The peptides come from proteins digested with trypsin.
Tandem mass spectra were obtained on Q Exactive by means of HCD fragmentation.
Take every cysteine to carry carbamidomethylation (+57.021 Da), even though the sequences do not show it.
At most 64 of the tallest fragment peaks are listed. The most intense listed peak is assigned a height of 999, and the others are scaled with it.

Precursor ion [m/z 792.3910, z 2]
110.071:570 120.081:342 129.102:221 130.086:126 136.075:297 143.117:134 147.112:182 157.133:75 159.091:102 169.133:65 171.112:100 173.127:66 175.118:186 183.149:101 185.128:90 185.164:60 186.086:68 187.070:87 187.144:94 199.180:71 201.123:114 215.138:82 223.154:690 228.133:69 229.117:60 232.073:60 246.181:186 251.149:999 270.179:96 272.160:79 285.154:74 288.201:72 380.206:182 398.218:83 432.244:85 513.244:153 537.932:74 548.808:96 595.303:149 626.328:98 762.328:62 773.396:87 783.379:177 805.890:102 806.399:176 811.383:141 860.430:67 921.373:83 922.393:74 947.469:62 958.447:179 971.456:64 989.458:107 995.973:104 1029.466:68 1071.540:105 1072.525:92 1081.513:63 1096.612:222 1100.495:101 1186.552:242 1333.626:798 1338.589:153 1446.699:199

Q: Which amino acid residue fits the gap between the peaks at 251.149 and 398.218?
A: Observed 147.069, residue mass 147.068, matched to phenylalanine (F).

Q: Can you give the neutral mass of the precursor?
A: Neutral mass = 2 × (m/z − 1.00728) = 1582.767 Da.

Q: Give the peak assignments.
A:
147.112: y1 +K
246.181: y2 +V
432.244: y4 +GE
595.303: y5 +Y
811.383: y7 +SE
958.447: y8 +F
1071.540: y9 +L
1186.552: y10 +D
1333.626: y11 +F
1446.699: y12 +L
251.149: b2 +HL
398.218: b3 +F
513.244: b4 +D
626.328: b5 +L
773.396: b6 +F
860.430: b7 +S
1338.589: b11
129.102: y1-H2O
130.086: y1-NH3
380.206: b3-H2O
971.456: b8-H2O
223.154: a2
783.379: precursor-H2O++
187.070: internal GE
201.123: internal DL-CO
229.117: internal DL
110.071: immonium H
120.081: immonium F
136.075: immonium Y

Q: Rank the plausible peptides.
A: HLFDLFSEYGEVK 0.99

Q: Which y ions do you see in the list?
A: y1, y2, y4, y5, y7, y8, y9, y10, y11 and y12.

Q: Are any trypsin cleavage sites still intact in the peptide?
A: No.